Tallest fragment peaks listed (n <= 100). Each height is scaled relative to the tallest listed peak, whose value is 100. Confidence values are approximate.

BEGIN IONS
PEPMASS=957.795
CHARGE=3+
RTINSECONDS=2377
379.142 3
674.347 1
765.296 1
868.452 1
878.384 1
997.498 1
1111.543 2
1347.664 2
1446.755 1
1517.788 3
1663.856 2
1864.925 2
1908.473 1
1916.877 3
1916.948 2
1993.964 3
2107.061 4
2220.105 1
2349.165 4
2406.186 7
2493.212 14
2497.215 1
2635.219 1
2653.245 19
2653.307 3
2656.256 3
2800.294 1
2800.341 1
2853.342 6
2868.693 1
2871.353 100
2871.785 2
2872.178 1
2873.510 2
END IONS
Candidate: AFC[Carbamidomethyl]SGQNLEEAFAVGKEHHDQDIIR
Reliability: firm, 99%
PTMs: carbamidomethylation on C3
Chemical formula: C123H187N37O41S
Theoretical neutral mass: 2870.3406 Da
Share of listed intensity explained: 84%
Backbone bonds with an ion: 12 of 24
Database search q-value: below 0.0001
From protein: Enoyl-CoA hydratase (D1632_04580, A0A3M7LEN0)
Location: 61-85
Taxon: Chryseobacterium nematophagum
Precursor neutral mass: 2870.363 Da
Order not fixed by the main ion series: Q6-N7, A11-F12, G15-R25
Fragment matches: 2871.353 = precursor | 2653.245 = y(23) | 2493.212 = y(22) | 2406.186 = y(21) | 2107.061 = y(18) | 2349.165 = y(20) | 1993.964 = y(17) | 1517.788 = y(13) | 379.142 = b(3) | 1347.664 = y(11) | 1864.925 = y(16) | 674.347 = y(11)(2+) | 765.296 = b(7) | 1446.755 = y(12) | 878.384 = b(8) | 2635.219 = y(23)-H2O | 2800.294 = y(24) | 868.452 = y(15)(2+) | 997.498 = y(17)(2+)

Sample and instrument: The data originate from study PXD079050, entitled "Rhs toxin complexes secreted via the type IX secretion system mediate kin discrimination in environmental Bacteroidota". The sample was taken from Chryseobacterium nematophagum. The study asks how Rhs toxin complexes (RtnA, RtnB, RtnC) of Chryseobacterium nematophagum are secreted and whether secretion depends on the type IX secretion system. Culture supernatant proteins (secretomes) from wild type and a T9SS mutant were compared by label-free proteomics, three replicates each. Recorded for this sample: material: culture supernatant (secreted proteins); genotype: wild type; time: overnight culture; extract: TCA precipitation. Cleavage enzyme: trypsin. Spectra were acquired on timsTOF HT.